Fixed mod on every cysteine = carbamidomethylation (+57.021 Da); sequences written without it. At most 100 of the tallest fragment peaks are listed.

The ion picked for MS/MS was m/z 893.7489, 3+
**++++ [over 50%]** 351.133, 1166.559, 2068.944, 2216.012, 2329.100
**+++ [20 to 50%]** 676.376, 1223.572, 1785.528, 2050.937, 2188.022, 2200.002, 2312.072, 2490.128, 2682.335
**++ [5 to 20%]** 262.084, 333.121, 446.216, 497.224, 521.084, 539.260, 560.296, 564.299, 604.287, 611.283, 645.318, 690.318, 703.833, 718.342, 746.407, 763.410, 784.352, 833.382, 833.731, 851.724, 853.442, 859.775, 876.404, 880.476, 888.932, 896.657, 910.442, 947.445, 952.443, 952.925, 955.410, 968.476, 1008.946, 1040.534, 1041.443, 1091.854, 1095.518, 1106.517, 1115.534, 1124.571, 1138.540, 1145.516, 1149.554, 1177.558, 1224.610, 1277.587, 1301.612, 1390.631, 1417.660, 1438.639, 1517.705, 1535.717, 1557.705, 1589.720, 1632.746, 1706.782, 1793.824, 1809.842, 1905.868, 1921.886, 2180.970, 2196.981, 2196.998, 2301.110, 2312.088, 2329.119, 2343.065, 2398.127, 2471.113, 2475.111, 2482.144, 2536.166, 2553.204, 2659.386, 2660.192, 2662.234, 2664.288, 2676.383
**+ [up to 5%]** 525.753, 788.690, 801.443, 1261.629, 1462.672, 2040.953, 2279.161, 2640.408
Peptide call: HTGPGILSM[Oxidation]ANAGPNTNGSQFFICTA
ID confidence: 99%
Chemical formula: C114H175N33O38S2 | Monoisotopic mass: 2678.2217 Da | Precursor mass error: +1.2 ppm | Matched intensity: 52% | Backbone bonds with an ion: 13 of 25 | Protein: Peptidyl-prolyl cis-trans isomerase A (Ppia, P17742) | Protein's organism: Mus musculus | Observed mass: 2678.225 Da | Cleavage: one end was not made by the enzyme | Residues the ladder does not order: H1-L7, A10-N11, P14-T16, N17-G18, C24-A26
Fragment assignments: 262.084 internal CT, 333.121 y3-H2O, 351.133 y3, 539.260 b11-H2O(2+), 611.283 y5, 676.376 b7, 763.410 b8, 910.442 b9, 952.443 b20-H2O(2+), 952.925 b20-NH3(2+), 1095.518 b11, 1166.559 b12, 1223.572 b13, 1417.660 b15-NH3, 1438.639 y13-H2O, 1517.705 b16-H2O, 1535.717 b16, 1632.746 b17-NH3, 1706.782 b18, 1793.824 b19, 1921.886 b20, 2040.953 a21, 2050.937 b21-H2O, 2068.944 b21, 2188.022 a22, 2216.012 b22, 2301.110 a23, 2312.072 b23-NH3, 2329.100 b23, 2471.113 b24-H2O

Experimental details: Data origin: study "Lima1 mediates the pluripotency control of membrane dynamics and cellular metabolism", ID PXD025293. The sample originates from Mus musculus. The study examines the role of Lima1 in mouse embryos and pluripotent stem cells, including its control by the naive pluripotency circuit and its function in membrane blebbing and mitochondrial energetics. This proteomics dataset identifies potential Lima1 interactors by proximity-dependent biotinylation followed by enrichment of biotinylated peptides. Sample conditions: treatment: proximity-dependent biotinylation of Lima1 interactors; extract: anti-biotin antibody enrichment of biotinylated peptides. Digestion protease: trypsin. Acquired on timsTOF Pro. Peaks come from MaxQuant's processed lists, in which most multiply charged fragments are given as 1+.